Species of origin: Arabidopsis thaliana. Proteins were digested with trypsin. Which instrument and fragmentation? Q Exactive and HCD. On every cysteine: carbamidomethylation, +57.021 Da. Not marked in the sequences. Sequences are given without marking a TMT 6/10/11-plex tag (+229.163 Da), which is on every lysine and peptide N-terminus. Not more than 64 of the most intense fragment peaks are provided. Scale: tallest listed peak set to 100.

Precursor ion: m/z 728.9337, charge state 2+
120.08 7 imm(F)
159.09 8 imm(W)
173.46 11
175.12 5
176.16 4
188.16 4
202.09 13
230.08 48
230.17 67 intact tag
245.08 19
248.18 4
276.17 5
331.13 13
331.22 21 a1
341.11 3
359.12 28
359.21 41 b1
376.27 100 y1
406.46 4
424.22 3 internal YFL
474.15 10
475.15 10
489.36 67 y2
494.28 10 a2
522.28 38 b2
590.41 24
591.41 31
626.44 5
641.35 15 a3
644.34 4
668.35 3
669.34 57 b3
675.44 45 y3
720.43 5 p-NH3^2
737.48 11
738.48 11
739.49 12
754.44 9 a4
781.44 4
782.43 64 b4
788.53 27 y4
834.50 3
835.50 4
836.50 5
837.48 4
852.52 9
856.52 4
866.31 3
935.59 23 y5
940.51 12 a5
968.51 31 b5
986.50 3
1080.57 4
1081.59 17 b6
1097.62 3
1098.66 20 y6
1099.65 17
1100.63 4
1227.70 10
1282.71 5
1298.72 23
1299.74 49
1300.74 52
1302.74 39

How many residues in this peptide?
Residues: 7.

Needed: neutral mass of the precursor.
1455.853 Da, i.e. (m/z − 1.00728) × 2.

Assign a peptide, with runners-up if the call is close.
EYFLWLK - 99%

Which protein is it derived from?
Uncharacterized protein At2g39795, mitochondrial (At2g39795, Q8W487), residues 236 to 242 (shared; other genes: 3).